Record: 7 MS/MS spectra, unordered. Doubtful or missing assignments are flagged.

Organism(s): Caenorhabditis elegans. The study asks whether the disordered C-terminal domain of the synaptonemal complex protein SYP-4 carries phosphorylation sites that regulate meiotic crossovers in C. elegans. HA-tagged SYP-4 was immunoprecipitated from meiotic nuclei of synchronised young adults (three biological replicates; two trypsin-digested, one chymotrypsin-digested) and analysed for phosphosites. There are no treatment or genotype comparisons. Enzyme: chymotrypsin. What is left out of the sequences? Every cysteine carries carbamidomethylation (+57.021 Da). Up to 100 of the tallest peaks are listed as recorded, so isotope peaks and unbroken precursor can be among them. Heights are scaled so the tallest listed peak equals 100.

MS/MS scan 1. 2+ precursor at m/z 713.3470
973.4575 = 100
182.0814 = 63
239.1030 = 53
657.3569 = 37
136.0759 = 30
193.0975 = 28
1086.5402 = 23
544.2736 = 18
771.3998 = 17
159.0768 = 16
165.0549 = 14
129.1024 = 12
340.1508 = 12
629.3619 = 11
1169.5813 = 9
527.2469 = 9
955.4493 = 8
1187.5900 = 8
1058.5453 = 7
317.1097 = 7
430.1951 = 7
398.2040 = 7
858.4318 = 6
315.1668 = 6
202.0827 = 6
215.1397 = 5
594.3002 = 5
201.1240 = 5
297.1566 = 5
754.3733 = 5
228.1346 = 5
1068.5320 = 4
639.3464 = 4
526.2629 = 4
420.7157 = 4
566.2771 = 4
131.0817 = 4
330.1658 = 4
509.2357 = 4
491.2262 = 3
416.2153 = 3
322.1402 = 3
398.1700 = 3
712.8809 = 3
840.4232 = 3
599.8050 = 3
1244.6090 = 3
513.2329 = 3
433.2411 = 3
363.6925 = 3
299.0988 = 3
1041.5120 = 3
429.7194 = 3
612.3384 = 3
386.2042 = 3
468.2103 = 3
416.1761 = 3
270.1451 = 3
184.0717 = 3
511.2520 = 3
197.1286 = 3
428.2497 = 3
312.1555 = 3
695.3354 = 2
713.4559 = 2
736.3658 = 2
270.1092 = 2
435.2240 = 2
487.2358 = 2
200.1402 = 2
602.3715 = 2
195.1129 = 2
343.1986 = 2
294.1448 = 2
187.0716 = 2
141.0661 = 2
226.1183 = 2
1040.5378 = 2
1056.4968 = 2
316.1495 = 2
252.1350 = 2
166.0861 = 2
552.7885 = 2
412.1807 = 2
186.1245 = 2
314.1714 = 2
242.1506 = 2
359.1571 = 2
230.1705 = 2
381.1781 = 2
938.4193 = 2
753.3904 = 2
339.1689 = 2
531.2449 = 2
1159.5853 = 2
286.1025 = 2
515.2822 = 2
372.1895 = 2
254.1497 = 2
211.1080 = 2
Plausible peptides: not identified

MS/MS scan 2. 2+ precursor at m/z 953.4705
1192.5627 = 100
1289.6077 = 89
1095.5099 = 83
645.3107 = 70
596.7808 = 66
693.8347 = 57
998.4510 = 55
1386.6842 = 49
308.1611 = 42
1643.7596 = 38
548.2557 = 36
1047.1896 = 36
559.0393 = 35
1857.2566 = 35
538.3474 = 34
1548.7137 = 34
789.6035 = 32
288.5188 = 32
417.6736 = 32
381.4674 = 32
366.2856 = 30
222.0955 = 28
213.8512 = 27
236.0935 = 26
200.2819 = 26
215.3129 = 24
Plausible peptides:
* DPLPPPPPPPLMGGSGGHW, 90%
Explained peaks: y10 = 998.45, y11 = 1095.51, y11^2 = 548.26, y12 = 1192.56, y12^2 = 596.78, y13 = 1289.61, y13^2 = 645.31, y14^2 = 693.83, b3-H2O = 308.16

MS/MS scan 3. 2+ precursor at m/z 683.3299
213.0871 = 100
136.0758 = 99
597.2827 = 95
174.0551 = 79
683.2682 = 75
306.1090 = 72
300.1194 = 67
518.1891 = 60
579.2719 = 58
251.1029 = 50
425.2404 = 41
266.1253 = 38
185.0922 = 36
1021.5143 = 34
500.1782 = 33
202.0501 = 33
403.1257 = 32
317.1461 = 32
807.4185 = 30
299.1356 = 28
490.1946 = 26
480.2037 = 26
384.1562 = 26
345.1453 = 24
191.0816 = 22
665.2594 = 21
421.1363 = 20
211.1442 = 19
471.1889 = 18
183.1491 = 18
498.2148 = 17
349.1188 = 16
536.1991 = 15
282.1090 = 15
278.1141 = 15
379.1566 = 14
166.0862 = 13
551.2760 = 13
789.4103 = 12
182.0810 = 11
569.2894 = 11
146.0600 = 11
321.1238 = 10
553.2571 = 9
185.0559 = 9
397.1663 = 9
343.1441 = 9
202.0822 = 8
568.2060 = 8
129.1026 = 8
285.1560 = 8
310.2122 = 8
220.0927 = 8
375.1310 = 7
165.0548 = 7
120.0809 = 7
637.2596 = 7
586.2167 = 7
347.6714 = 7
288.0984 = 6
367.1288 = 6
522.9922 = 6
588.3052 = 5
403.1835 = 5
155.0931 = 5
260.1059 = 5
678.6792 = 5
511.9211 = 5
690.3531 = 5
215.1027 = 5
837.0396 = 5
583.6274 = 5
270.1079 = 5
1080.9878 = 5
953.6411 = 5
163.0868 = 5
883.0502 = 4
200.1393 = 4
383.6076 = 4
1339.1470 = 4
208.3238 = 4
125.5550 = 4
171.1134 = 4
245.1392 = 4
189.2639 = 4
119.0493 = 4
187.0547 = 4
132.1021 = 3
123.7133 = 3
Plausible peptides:
* HQMTVPLVDYY, 99%
Explained peaks: y1 = 182.08, y2 = 345.15, b2 = 266.13, b3 = 397.17, b4 = 498.21, b5 = 597.28, b6^2 = 347.67, b7 = 807.42, b9 = 1021.51, b3-H2O = 379.16, b4-H2O = 480.20, b5-H2O = 579.27, b7-H2O = 789.41, a5 = 569.29, int. VPL = 310.21, int. PLVD = 425.24, int. PLVDY = 588.31, immonium Y = 136.08

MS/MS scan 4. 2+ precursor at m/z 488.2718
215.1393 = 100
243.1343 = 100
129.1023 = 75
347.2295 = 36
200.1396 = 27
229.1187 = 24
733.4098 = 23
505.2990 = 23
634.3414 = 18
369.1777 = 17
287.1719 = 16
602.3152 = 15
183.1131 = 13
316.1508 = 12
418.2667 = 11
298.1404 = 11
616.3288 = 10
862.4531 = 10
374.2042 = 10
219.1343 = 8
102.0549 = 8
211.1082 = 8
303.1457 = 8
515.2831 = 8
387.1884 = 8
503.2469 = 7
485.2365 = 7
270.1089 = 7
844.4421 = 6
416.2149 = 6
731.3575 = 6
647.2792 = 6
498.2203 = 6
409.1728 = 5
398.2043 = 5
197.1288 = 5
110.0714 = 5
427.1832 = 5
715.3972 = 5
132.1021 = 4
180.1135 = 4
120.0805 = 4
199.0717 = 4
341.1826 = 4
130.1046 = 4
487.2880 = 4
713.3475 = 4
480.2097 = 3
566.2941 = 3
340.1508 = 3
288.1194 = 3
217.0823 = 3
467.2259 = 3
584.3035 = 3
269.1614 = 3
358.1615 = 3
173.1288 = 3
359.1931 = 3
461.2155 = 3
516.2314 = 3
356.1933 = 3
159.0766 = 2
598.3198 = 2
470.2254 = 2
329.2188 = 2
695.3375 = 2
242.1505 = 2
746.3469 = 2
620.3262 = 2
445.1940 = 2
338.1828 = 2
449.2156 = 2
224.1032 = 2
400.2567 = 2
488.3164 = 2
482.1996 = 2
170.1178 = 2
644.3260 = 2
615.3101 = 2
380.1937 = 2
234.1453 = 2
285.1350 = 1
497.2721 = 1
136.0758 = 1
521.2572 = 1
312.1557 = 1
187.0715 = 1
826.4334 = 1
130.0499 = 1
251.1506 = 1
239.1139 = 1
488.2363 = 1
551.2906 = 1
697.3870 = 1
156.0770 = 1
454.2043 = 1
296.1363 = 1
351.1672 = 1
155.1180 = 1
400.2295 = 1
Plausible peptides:
* IEVESAKSL, 99%
Explained peaks: y1 = 132.10, y2 = 219.13, y3 = 347.23, y4 = 418.27, y5 = 505.30, y6 = 634.34, y7 = 733.41, y8 = 862.45, b2 = 243.13, b8 = 844.44, y3-H2O = 329.22, y4-H2O = 400.26, y6-H2O = 616.33, y7-H2O = 715.40, b8-H2O = 826.43, a2 = 215.14, int. SA = 159.08, int. ES-H2O = 199.07, int. AK = 200.14, int. EV-H2O = 211.11, int. ES = 217.08, int. EV = 229.12, int. SAK-H2O = 269.16, int. ESA-H2O = 270.11, int. SAK = 287.17, int. ESA = 288.12, int. VES-H2O = 298.14, int. VES = 316.15, int. EVE-H2O = 340.15, int. EVE = 358.16, int. SAKS = 374.20, int. VESA = 387.19, int. ESAK = 416.21, int. EVES = 445.19, immonium E = 102.05

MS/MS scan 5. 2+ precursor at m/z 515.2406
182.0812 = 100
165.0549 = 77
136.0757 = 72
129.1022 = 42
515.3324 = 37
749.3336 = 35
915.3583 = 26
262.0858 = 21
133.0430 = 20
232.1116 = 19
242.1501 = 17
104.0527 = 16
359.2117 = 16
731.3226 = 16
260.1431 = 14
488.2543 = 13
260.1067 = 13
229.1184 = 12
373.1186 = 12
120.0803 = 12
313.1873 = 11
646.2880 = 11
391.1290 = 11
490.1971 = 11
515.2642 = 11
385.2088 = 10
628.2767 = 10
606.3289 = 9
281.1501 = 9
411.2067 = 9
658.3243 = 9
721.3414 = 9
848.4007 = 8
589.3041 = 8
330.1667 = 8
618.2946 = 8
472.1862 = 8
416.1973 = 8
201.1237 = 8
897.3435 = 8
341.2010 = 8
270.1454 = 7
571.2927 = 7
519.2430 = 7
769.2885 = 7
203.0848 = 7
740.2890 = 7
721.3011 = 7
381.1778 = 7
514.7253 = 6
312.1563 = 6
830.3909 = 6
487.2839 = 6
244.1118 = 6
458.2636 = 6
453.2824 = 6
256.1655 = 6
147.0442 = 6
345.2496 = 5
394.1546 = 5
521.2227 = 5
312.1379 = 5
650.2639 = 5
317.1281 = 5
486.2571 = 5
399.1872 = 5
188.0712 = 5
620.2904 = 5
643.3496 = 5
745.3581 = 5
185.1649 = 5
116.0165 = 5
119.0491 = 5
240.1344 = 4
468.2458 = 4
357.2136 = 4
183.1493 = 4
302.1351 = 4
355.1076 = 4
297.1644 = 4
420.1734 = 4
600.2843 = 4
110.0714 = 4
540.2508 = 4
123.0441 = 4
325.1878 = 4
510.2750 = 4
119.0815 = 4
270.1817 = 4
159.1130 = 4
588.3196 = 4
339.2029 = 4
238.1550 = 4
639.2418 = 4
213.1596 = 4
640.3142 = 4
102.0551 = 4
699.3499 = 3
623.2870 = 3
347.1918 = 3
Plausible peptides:
* MKVETCVY, 95%
Explained peaks: y1 = 182.08, y2 = 281.15, b2 = 260.14, b3 = 359.21, b4 = 488.25, b5 = 589.30, b6 = 749.33, b7 = 848.40, b3-H2O = 341.20, b5-H2O = 571.29, b6-H2O = 731.32, b7-H2O = 830.39, a6 = 721.34, int. VET-H2O = 312.16, int. VET = 330.17, int. KVE-H2O = 339.20, int. KVE = 357.21, int. ETC-H2O = 373.12, int. ETC = 391.13, int. KVET = 458.26, int. VETC = 490.20, immonium E = 102.06, immonium M = 104.05, immonium C(cam) = 133.04, immonium Y = 136.08

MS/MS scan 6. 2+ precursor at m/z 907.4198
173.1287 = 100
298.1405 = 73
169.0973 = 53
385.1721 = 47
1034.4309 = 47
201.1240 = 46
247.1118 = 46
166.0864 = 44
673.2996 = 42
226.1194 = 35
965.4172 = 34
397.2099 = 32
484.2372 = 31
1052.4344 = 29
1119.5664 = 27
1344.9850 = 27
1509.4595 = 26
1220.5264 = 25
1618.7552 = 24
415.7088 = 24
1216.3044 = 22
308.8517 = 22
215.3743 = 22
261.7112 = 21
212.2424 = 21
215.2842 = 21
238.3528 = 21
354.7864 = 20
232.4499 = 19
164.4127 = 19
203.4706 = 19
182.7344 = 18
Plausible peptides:
* VM[Oxidation]SGGPQYESPAEVSLF, 90%
Explained peaks: y1 = 166.09, b2 = 247.11, b7 = 673.30, b10 = 1052.43, b12 = 1220.53, b10-H2O = 1034.43, int. PAE = 298.14, int. ESPA = 385.17, int. PAEV = 397.21, int. PAEVS = 484.24

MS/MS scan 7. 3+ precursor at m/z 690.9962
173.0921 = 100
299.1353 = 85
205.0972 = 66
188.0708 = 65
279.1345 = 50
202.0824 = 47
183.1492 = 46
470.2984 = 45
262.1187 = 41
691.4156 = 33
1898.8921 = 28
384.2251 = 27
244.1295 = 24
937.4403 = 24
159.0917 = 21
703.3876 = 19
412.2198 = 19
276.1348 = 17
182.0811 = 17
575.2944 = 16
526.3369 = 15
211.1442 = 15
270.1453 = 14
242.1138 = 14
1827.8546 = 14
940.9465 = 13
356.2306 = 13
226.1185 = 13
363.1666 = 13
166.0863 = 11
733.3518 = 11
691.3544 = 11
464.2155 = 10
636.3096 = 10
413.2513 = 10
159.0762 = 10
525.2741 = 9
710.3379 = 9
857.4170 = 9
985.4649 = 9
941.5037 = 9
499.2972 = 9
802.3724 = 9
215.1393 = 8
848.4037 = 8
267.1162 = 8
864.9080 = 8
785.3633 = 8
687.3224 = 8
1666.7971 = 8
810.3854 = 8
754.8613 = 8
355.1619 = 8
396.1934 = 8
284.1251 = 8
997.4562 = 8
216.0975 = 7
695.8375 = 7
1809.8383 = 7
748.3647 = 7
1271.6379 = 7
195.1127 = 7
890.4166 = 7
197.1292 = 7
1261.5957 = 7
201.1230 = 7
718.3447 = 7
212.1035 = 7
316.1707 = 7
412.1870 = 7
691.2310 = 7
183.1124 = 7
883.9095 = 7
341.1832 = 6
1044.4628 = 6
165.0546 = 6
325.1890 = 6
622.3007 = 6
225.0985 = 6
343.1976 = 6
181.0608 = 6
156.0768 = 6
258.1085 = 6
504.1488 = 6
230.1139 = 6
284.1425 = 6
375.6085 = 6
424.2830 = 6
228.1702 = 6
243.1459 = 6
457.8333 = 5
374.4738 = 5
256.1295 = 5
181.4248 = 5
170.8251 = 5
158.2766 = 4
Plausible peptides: none found